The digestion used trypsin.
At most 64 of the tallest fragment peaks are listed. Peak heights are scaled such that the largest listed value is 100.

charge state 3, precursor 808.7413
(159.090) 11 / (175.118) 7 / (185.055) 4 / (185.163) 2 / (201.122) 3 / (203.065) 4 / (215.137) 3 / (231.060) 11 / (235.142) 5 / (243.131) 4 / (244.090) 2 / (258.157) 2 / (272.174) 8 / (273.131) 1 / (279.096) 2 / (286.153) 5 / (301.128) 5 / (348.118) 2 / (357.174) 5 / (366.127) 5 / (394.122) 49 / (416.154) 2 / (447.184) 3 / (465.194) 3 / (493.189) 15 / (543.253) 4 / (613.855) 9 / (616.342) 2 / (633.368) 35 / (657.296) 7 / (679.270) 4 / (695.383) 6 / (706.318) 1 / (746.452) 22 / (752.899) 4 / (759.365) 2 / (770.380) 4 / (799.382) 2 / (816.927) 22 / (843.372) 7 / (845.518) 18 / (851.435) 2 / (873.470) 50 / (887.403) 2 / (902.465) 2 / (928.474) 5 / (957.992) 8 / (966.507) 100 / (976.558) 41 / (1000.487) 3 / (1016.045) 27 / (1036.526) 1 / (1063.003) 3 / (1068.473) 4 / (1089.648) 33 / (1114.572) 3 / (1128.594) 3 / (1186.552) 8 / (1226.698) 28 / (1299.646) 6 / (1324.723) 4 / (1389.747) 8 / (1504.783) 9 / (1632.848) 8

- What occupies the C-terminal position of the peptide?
  Arginine, R.

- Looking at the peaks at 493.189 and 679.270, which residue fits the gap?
  The gap amounts to 186.081; the matching residue is tryptophan (W) at residue mass 186.079.

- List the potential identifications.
  DDYVWIQDYHLMVLPTFLR
Assignment confidence: 0.99

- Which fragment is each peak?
  m/z 175.118: y1
m/z 633.368: y5
m/z 746.452: y6
m/z 845.518: y7
m/z 976.558: y8
m/z 1089.648: y9
m/z 1226.698: y10
m/z 613.855: y10^2+
m/z 695.383: y11^2+
m/z 1504.783: y12
m/z 752.899: y12^2+
m/z 1632.848: y13
m/z 816.927: y13^2+
m/z 873.470: y14^2+
m/z 966.507: y15^2+
m/z 1016.045: y16^2+
m/z 231.060: b2
m/z 394.122: b3
m/z 493.189: b4
m/z 679.270: b5
m/z 616.342: y5-17
m/z 957.992: y15-17^2+
m/z 203.065: a2
m/z 366.127: a3
m/z 465.194: a4
m/z 244.090: internal QD
m/z 258.157: internal VW-28
m/z 273.131: internal YH-28
m/z 279.096: internal DY
m/z 286.153: internal VW
m/z 301.128: internal YH
m/z 357.174: internal IQD
m/z 416.154: internal DYH
m/z 543.253: internal WIQD
m/z 159.090: W immonium

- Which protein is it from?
  Probable alpha,alpha-trehalose-phosphate synthase [UDP-forming] 8 (TPS8, Q0WUI9), residues 197 to 215 (shared; other genes: 3).

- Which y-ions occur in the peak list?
  y1, y5, y6, y7, y8, y9, y10, y11, y12, y13, y14, y15 and y16.